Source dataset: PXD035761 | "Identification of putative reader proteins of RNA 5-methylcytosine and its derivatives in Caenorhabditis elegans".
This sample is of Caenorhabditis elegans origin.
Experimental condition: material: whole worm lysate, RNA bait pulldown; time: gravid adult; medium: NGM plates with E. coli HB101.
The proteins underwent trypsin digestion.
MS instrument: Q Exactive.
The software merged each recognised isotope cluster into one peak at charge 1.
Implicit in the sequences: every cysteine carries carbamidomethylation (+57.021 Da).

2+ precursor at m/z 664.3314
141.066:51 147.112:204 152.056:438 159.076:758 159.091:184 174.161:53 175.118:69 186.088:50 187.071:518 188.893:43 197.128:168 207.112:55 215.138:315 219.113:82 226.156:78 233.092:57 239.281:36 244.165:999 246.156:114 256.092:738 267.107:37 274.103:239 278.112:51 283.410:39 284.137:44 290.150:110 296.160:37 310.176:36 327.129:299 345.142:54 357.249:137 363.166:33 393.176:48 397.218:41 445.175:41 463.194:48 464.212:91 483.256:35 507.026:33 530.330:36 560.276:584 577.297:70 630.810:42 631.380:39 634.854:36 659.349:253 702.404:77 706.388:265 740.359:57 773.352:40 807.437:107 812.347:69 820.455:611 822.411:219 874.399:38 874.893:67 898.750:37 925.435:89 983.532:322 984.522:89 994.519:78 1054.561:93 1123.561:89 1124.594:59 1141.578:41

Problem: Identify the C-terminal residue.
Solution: Lysine, symbol K.

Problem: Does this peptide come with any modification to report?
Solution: No, there is none to report.

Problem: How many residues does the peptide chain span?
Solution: Residue count: 12.

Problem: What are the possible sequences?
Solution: DASAYTQYALPK
Estimated confidence: very high, 99%

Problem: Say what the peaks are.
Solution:
y1 147.112
a2 159.076
b2 187.071
y2-H2O 226.156
y2 244.165
b3-H2O 256.092
b3 274.103
b4-H2O 327.129
b4 345.142
y3 357.249
int QYA 363.166
int YTQ 393.176
int AYTQ 464.212
y8-H2O++ 483.256
y7 820.455
y8 983.532
y9 1054.561
y10 1141.578

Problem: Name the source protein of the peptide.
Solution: Small ribosomal subunit protein eS26 (rps-26, O45499), residues 55 to 66.

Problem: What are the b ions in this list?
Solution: b2, b3 and b4.

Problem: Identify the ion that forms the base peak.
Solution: The peak at m/z 244.165 belongs to y2, i.e. the last 2 residues (PK), charge 1+.